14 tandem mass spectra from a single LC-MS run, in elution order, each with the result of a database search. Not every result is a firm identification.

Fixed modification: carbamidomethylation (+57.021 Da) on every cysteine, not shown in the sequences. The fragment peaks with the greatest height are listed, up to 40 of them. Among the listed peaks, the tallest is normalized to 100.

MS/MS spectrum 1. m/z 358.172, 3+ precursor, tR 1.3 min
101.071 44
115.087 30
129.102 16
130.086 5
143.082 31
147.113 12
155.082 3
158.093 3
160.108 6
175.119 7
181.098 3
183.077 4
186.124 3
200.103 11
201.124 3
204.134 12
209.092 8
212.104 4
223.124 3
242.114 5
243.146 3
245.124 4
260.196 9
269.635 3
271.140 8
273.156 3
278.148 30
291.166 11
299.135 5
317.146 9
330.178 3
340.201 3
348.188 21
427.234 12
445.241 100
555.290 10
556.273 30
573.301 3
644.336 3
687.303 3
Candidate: ASQVSNSDHK 0.90
Monoisotopic mass: 1071.4945 Da | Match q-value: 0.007 | Source protein: N-terminal kinase-like protein (SCYL1, Q96KG9) | Protein positions: 675-684 | Taxon: Homo sapiens | Residues the ladder does not order: A1-V4, S5-S7, D8-H9
Fragment assignments: 101.071 (Imm-Q), 129.102 (y1-H2O), 130.086 (y1-NH3), 147.113 (y1), 200.103 (y3^2+), 687.303 (y6)

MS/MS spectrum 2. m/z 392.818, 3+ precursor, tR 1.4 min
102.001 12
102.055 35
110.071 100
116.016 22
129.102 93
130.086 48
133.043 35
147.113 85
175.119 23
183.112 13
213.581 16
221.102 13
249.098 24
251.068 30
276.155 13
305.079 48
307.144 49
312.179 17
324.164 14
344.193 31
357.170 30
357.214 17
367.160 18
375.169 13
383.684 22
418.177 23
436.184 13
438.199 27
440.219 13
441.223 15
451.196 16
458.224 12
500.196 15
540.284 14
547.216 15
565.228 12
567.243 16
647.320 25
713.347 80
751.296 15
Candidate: CQHGEEECK 0.99
Monoisotopic mass: 1175.4336 Da | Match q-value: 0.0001 | Source protein: Gamma-interferon-inducible lysosomal thiol reductase (IFI30, P13284) | Protein positions: 117-125 | Taxon: Homo sapiens | Residues the ladder does not order: C1-H3, G4-E5
Fragment assignments: 102.055 (Imm-E), 110.071 (Imm-H), 129.102 (y1-H2O), 130.086 (y1-NH3), 133.043 (a1), 147.113 (y1), 213.581 (b3^2+), 307.144 (y2), 418.177 (y3-H2O), 436.184 (y3), 500.196 (y8-NH3^2+), 547.216 (y4-H2O), 565.228 (y4), 751.296 (y6)

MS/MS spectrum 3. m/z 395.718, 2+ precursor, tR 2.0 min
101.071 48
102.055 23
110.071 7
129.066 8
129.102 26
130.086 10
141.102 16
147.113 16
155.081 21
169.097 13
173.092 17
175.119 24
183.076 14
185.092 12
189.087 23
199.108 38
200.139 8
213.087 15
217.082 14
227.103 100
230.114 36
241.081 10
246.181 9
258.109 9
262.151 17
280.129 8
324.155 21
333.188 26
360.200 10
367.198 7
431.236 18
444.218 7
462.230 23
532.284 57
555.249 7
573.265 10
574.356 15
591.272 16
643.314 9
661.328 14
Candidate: SEEVAKK 0.80 or something unlisted 0.20
Fragment assignments: 102.055 (Imm-E), 129.102 (y1-H2O), 130.086 (y1-NH3), 147.113 (y1), 189.087 (a2), 217.082 (b2), 574.356 (y5)

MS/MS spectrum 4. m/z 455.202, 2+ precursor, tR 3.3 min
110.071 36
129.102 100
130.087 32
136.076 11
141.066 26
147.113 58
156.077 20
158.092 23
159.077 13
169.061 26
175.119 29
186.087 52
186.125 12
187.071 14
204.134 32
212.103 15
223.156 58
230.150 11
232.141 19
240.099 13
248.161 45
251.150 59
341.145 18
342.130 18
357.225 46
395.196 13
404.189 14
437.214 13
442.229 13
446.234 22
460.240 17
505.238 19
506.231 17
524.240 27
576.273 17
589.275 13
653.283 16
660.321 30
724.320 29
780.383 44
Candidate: ANAEEM[Oxidation]TK 0.99
Monoisotopic mass: 908.3909 Da | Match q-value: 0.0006 | Residues the ladder does not order: A1-N2
Fragment assignments: 129.102 (y1-H2O), 130.087 (y1-NH3), 147.113 (y1), 158.092 (a2), 169.061 (b2-NH3), 186.087 (b2), 230.150 (y2-H2O), 240.099 (b3-NH3), 248.161 (y2), 395.196 (y3), 460.240 (y4-CH4SO), 506.231 (y4-H2O), 524.240 (y4), 653.283 (y5), 660.321 (y6-CH4SO), 724.320 (y6)

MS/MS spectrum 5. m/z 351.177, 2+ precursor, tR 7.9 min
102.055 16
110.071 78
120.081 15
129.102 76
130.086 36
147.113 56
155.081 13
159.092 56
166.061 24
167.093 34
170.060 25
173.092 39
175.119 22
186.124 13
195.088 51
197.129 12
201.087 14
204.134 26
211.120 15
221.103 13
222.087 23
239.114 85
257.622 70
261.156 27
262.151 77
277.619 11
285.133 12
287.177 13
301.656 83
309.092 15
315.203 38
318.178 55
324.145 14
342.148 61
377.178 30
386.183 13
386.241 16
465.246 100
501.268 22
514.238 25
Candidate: AEDAPAK 0.95
Monoisotopic mass: 700.3392 Da | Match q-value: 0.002 | Source protein: Neuromodulin (GAP43, P17677) | Protein positions: 156-162 | Taxon: Homo sapiens | Residues the ladder does not order: A1-E2, P5-A6
Fragment assignments: 102.055 (Imm-E), 129.102 (y1-H2O), 130.086 (y1-NH3), 147.113 (y1), 173.092 (a2), 201.087 (b2), 315.203 (y3), 386.241 (y4), 501.268 (y5)

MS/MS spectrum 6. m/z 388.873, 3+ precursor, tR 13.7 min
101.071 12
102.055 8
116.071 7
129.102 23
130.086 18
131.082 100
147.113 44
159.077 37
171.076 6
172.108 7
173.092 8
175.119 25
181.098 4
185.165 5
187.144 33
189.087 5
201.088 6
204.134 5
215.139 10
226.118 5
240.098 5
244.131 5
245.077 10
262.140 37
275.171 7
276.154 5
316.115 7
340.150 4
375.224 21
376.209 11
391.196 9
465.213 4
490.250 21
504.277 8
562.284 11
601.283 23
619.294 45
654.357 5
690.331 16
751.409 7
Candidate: STQPPPHSSVK 0.90
Monoisotopic mass: 1163.5935 Da | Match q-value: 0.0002 | Source protein: Arf-GAP domain and FG repeat-containing protein 2 (AGFG2, O95081) | Protein positions: 209-219 | Taxon: Homo sapiens | Residues the ladder does not order: S1-T2, Q3-P4, P6-V10
Fragment assignments: 101.071 (Imm-Q), 129.102 (y1-H2O), 130.086 (y1-NH3), 147.113 (y1), 171.076 (b2-H2O), 189.087 (b2), 376.209 (y7^2+), 654.357 (y6), 751.409 (y7)

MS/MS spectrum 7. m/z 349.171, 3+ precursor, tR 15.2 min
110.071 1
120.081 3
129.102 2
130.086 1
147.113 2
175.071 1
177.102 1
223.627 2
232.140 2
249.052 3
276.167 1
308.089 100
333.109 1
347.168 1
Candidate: NAADLDDRR 0.60 or something unlisted 0.40
Fragment assignments: 223.627 (y3^2+)

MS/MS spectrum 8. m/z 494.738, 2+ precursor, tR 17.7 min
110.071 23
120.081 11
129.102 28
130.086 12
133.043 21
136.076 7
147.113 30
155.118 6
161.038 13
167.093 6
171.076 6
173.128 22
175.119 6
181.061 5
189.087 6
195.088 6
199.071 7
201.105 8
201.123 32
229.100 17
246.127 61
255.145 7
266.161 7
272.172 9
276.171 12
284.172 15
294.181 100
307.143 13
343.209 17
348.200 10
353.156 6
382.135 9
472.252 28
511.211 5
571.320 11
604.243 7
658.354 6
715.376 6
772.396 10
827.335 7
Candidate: ESGGSVEAPR 0.99
Monoisotopic mass: 987.4621 Da | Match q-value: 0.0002 | Source protein: Rab effector Noc2 (RPH3AL, Q9UNE2) | Protein positions: 241-250 | Taxon: Homo sapiens | Residues the ladder does not order: E1-S2
Fragment assignments: 175.119 (y1), 189.087 (a2), 199.071 (b2-H2O), 255.145 (y2-NH3), 272.172 (y2), 343.209 (y3), 472.252 (y4), 571.320 (y5), 658.354 (y6), 715.376 (y7), 772.396 (y8)

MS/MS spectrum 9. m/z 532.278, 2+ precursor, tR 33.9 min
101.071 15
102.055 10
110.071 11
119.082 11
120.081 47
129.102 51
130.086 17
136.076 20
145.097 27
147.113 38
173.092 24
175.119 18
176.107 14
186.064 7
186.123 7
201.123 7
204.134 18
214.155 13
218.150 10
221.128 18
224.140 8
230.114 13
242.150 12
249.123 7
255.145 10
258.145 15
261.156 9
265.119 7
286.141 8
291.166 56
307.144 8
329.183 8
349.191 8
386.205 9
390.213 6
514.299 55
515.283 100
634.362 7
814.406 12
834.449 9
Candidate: TAEQTALMAK 0.95
Monoisotopic mass: 1062.5379 Da | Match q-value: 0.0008 | Source protein: 3'-5' exoribonuclease HELZ2 (HELZ2, Q9BYK8) | Protein positions: 555-564 | Taxon: Homo sapiens | Residues the ladder does not order: T1-A2, E3-Q4, T5-L7
Fragment assignments: 101.071 (Imm-Q), 102.055 (Imm-E), 129.102 (y1-H2O), 130.086 (y1-NH3), 145.097 (a2), 147.113 (y1), 173.092 (b2), 201.123 (y2-NH3), 218.150 (y2), 349.191 (y3), 634.362 (y6)

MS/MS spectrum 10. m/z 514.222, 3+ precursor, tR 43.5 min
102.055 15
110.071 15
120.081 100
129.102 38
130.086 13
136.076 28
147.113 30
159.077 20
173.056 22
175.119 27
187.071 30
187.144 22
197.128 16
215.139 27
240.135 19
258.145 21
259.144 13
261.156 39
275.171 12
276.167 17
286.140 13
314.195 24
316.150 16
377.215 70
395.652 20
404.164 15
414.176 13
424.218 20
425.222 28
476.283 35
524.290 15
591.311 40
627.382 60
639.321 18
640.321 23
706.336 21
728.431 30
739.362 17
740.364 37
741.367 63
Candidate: EEADENYNSVNTR 0.60 or something unlisted 0.40
Fragment assignments: 102.055 (a1), 136.076 (Imm-Y), 175.119 (y1), 259.144 (y2-NH3), 276.167 (y2)

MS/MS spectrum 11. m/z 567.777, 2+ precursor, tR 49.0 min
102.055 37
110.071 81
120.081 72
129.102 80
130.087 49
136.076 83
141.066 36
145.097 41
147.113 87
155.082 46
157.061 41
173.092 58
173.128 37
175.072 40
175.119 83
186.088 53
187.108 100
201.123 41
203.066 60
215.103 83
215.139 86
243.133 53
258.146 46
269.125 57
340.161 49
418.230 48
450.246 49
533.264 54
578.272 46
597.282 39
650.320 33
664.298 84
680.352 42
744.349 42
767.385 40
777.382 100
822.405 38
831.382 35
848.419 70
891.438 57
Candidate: GGATALMDAAEK 0.99
Monoisotopic mass: 1133.5387 Da | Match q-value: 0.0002 | Source protein: 2-5A-dependent ribonuclease (RNASEL, Q05823) | Protein positions: 167-178 | Taxon: Homo sapiens | Residues the ladder does not order: G1-A3, M7-D8, A9-E11
Fragment assignments: 102.055 (Imm-E), 129.102 (y1-H2O), 130.087 (y1-NH3), 147.113 (y1), 186.088 (b3), 258.146 (y2-H2O), 269.125 (b4-H2O), 340.161 (b5-H2O), 418.230 (y4), 664.298 (y6), 777.382 (y7), 848.419 (y8)

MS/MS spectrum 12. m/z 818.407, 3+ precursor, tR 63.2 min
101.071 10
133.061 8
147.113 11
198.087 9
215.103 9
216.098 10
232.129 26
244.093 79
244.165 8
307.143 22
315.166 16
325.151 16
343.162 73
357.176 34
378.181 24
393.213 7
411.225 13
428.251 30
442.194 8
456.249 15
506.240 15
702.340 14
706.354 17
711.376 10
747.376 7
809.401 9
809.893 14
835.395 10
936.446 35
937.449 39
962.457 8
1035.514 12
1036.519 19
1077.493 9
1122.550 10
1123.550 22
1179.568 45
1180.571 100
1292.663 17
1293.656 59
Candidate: LAAAQGQAPLEPTQDGSAIETCPK 0.90
Monoisotopic mass: 2452.1904 Da | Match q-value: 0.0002 | Source protein: Elongation factor-like GTPase 1 (EFL1, Q7Z2Z2) | Protein positions: 453-476 | Taxon: Homo sapiens | Residues the ladder does not order: L1-A8, P9-E11, P12-Q14, G16-A18, I19-C22
Fragment assignments: 101.071 (Imm-Q), 147.113 (y1), 244.165 (y2), 702.340 (y13^2+), 711.376 (b8), 747.376 (y6), 962.457 (y9), 1077.493 (y10)

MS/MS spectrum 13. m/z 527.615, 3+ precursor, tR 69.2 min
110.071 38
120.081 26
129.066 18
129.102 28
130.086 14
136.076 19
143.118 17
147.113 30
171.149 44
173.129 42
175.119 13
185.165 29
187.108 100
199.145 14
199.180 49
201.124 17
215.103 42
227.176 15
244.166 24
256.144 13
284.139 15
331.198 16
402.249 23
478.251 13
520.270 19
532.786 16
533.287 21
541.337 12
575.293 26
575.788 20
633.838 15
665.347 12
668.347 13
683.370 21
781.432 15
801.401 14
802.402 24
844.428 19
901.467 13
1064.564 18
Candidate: VVLAAHECLLCAPK 0.60 or VDVGKDQEFTVKSK with an M+1 precursor 0.10 or something unlisted 0.30
More than one sequence is compatible with the scan.
Fragment assignments for the leading candidate: 110.071 (Imm-H), 129.102 (y1-H2O), 130.086 (y1-NH3), 147.113 (y1), 171.149 (a2), 199.145 (b2), 244.166 (y2)

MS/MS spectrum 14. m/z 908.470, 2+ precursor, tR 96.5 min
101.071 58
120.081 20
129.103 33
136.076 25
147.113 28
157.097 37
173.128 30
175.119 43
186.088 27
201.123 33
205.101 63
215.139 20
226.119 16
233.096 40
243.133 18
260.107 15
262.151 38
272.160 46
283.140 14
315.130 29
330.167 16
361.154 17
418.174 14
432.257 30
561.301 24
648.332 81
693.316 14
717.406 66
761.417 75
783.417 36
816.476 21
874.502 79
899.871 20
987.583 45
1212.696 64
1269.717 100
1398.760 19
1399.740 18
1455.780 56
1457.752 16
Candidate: TMQGEGPQLLLSEAVSR 0.99
Monoisotopic mass: 1814.9196 Da | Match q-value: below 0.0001 | Residues the ladder does not order: T1-M2, P7-Q8, A14-V15
Fragment assignments: 101.071 (Imm-Q), 173.128 (int LS-CO), 175.119 (y1), 186.088 (int QG), 201.123 (int LS), 205.101 (a2), 226.119 (int PQ), 233.096 (b2), 260.107 (int MQ), 262.151 (y2), 283.140 (int GPQ), 315.130 (int QGE), 330.167 (int LSE), 361.154 (b3), 418.174 (b4), 432.257 (y4), 561.301 (y5), 648.332 (y6), 761.417 (y7), 783.417 (y15-H2O^2+), 874.502 (y8), 987.583 (y9), 1212.696 (y11), 1269.717 (y12), 1398.760 (y13), 1455.780 (y14)

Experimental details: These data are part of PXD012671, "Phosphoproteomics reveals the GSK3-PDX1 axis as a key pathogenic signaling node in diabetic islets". The study covers Homo sapiens and Mus musculus. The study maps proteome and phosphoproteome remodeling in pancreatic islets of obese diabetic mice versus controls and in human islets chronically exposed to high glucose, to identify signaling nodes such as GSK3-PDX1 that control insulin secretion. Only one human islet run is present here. Conditions of this sample: material: pancreatic islets. The digesting enzyme was trypsin. Acquisition details: instrument Q Exactive, fragmentation HCD.